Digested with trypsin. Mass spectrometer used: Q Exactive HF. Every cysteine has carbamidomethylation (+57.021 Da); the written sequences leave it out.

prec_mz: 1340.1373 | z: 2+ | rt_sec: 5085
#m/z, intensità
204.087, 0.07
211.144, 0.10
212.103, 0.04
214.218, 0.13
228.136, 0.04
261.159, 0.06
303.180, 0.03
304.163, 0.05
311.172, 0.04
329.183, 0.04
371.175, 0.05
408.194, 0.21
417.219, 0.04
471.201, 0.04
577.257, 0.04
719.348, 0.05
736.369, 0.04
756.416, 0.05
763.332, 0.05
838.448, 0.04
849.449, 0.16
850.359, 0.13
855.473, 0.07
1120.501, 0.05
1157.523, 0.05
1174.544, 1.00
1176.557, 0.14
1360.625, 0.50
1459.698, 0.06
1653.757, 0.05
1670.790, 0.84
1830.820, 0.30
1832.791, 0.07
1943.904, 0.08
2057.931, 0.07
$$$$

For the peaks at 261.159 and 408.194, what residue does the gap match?
Here the gap is 147.035, a match for methionine (M) with oxidation with its residue mass of 147.035.

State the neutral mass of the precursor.
2678.260 Da, calculated as (m/z − 1.00728) × 2.

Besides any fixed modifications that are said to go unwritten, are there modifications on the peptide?
Yep: oxidation on M3.

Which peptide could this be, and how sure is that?
IFM[Oxidation]ITNLCPNVWPNLSWCNQR (99%)

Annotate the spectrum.
303.180 (y2+ +QR), 417.219 (y3+ +N), 577.257 (y4+ +C), 763.332 (y5+ +W), 850.359 (y6+ +S), 1174.544 (y9+ +PNL), 1360.625 (y10+ +W), 1459.698 (y11+ +V), 1670.790 (y13+ +PN), 1830.820 (y14+ +C), 1943.904 (y15+ +L), 2057.931 (y16+ +N), 261.159 (b2+ +IF), 408.194 (b3+ +M[Oxidation]), 736.369 (b6+ +ITN), 849.449 (b7+ +L), 1157.523 (y9-NH3+), 1653.757 (y13-NH3+), 719.348 (b6-NH3+), 212.103 (internal-PN), 228.136 (internal-NL), 311.172 (internal-PNV), 329.183 (internal-ITN), 371.175 (internal-LCP), 471.201 (internal-CPNV)

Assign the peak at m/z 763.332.
The peak at m/z 763.332 belongs to y5+, i.e. the last 5 residues (WCNQR), charge 1+.

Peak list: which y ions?
y2, y3, y4, y5, y6, y9, y10, y11, y13, y14, y15 and y16.

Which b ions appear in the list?
b2, b3, b6 and b7.

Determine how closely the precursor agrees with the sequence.
m/z calculated: 1340.1351. Resulting error: +1.7 ppm.